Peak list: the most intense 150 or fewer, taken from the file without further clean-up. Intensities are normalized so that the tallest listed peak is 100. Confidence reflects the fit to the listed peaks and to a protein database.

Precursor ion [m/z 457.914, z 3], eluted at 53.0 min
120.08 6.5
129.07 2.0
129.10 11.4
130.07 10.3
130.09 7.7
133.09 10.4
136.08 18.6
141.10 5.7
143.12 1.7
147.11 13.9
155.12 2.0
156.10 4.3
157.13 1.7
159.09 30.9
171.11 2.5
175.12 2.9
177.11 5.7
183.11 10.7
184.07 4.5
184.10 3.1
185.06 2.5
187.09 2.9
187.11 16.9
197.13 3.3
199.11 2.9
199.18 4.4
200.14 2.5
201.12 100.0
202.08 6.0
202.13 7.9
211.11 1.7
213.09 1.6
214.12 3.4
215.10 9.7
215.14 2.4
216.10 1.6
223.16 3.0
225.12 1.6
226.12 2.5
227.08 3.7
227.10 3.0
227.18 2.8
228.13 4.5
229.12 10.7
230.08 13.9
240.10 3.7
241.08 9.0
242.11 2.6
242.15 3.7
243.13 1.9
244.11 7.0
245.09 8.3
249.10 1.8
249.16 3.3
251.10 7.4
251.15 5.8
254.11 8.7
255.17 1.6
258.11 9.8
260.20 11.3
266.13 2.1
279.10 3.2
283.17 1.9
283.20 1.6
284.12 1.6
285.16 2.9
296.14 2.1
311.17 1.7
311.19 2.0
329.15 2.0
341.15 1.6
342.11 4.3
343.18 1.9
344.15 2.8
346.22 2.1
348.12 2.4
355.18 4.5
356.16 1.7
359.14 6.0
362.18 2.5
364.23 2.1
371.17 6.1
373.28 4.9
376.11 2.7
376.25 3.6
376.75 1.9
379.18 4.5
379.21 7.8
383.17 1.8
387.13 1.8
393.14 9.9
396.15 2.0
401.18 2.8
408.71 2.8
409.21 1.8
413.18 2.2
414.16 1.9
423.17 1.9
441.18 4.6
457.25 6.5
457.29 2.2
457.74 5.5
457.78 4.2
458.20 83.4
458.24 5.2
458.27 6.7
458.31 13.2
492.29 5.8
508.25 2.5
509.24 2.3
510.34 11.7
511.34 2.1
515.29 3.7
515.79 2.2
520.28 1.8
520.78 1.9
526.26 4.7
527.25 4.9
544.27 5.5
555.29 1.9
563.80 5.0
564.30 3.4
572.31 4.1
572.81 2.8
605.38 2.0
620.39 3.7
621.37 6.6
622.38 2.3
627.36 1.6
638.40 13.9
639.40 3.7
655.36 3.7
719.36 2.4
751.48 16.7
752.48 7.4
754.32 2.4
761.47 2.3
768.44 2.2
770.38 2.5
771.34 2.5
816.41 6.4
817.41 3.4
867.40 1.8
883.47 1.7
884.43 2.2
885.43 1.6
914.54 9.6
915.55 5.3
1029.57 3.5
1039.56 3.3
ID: DLNDYLQHILK, probability 99%
Calculated monoisotopic mass: 1370.7194 Da | Matched intensity: 37% | Bonds covered: 9 of 10 | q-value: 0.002 | Protein match: Coatomer subunit beta (COPB1, P53618) | Species: Homo sapiens | Measured neutral mass: 1370.720 Da | Peptide ends: one end was not made by the enzyme
Fragment ions: y1+ 147.11, y2+ 260.20, y3+ 373.28, y4+ 510.34, y5+ 638.40, y6+ 751.48, y6++ 376.25, y7+ 914.54, y8+ 1029.57, y8++ 515.29, y9++ 572.31, b2+ 229.12, y1-H2O+ 129.10, y1-NH3+ 130.09, y5-NH3+ 621.37, y9-NH3++ 563.80, b2-H2O+ 211.11, a2+ 201.12, int(HIL) 364.23, int(LQH) 379.21, int(NDY) 393.14, int(LQHI) 492.29, immonium Y 136.08, a2+ isotope 202.13, y6++ isotope 376.75, y4+ isotope 511.34, y8++ isotope 515.79, y9-NH3++ isotope 564.30, y9++ isotope 572.81, y5-NH3+ isotope 622.38, y5+ isotope 639.40, y6+ isotope 752.48, y7+ isotope 915.55

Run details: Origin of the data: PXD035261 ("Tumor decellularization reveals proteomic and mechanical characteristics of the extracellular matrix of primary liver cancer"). Sample from Homo sapiens. The study characterizes the extracellular matrix of primary liver cancers (hepatocellular carcinoma and cholangiocarcinoma) by decellularizing tumor and adjacent liver tissue and profiling the matrix proteome, alongside mechanical testing. Tumor and adjacent non-tumor matrix scaffolds from patients were analyzed by label-free proteomics, some with repeat injections. The proteins had been digested by trypsin. Fragmentation by HCD; spectra measured on Orbitrap Fusion Lumos.